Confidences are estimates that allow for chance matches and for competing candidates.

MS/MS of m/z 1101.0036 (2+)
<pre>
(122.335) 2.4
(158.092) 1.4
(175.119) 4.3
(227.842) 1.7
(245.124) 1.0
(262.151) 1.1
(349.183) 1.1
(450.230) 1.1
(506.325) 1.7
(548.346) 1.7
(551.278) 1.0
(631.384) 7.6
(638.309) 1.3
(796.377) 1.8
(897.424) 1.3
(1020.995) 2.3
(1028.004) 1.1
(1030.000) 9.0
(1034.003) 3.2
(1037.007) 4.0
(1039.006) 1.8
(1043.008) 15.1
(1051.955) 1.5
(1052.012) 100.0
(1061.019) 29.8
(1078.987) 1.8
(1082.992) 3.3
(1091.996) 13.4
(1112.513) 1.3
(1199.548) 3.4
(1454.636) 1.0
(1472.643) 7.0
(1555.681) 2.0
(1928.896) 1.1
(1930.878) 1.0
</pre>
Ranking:
1. (tmtpro)-SRT(ph)GSESSQTGTSTTSSR [good, 85%]
2. (tmtpro)-SRTGS(ph)ESSQTGTSTTSSR [speculative, 10%]
The doubt is over which residue is modified.
Modified residues: a TMTpro tag on the N-terminus and phosphorylation on T3
Precursor error: -0.1 ppm
Explained intensity: 66%
Bond coverage: 12 of 17
Protein match: Eukaryotic translation initiation factor 4B (EIF4B, P23588)
Location: 418-435
Protein's organism: Homo sapiens
Measured neutral mass: 2199.993 Da
Order not shown by the fragments: S1-R2, G4-E6, S8-Q9, G11-T12
Annotation, taking the likeliest candidate:
<pre>
(122.335) 2.4 unassigned
(158.092) 1.4 y1-NH3
(175.119) 4.3 y1
(227.842) 1.7 unassigned
(245.124) 1.0 y2-NH3
(262.151) 1.1 y2
(349.183) 1.1 y3
(450.230) 1.1 y4
(506.325) 1.7 unassigned
(548.346) 1.7 b2
(551.278) 1.0 y5
(631.384) 7.6 b3-H3PO4
(638.309) 1.3 y6
(796.377) 1.8 y8
(897.424) 1.3 y9
(1020.995) 2.3 unassigned
(1028.004) 1.1 unassigned
(1030.000) 9.0 unassigned
(1034.003) 3.2 unassigned
(1037.007) 4.0 unassigned
(1039.006) 1.8 unassigned
(1043.008) 15.1 unassigned
(1051.955) 1.5 unassigned
(1052.012) 100.0 precursor-H3PO4^2
(1061.019) 29.8 unassigned
(1078.987) 1.8 unassigned
(1082.992) 3.3 unassigned
(1091.996) 13.4 precursor-H2O^2
(1112.513) 1.3 y11
(1199.548) 3.4 y12
(1454.636) 1.0 y15-H2O
(1472.643) 7.0 y15
(1555.681) 2.0 y16-H3PO4
(1928.896) 1.1 b17-H3PO4
(1930.878) 1.0 unassigned
</pre>

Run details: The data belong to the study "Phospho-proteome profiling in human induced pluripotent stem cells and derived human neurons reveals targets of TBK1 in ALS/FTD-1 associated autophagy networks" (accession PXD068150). Sample: Homo sapiens. Experimental condition: method: TMTpro 18-plex, Orbitrap HCD MS2. The peptides result from digestion with trypsin. MS/MS fragmentation: HCD.